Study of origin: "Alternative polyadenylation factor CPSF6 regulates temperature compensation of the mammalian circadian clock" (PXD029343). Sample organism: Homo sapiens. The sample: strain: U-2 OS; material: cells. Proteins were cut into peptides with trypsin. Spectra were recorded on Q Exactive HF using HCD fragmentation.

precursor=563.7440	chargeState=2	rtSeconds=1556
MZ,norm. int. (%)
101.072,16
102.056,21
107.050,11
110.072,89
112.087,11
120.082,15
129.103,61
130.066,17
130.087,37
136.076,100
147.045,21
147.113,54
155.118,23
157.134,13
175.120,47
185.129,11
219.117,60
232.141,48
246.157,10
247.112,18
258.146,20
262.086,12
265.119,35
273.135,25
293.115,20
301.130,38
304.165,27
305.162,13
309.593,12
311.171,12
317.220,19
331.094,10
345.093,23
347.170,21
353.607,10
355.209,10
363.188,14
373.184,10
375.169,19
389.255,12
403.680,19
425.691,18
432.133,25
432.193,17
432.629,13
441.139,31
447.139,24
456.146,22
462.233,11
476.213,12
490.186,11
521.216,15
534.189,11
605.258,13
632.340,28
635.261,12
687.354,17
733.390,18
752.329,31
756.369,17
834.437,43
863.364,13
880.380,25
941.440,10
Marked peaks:
mz,ion
101.07,immonium Q
102.06,immonium E
112.09,immonium R-17
120.08,immonium F
175.12,y1
219.12,a2
232.14,y2
247.11,b2
311.17,b3-64
347.17,y3
375.17,b3
476.21,y4
605.26,y5
752.33,y6
863.36,y7-17
880.38,y7
Ranked matches:
1. M(+15.99)VQFEEN(+0.98)GR, very strong, 99%
Mass error: -2.3 ppm
Share of listed intensity explained: 25%
Cleavages seen: 7 of 8
Source protein: T-complex protein 1 subunit gamma (CCT3, P49368)
Protein positions: 182-190
Taxon: Homo sapiens
Precursor neutral mass: 1125.473 Da
Residues the ladder does not order: M1-V2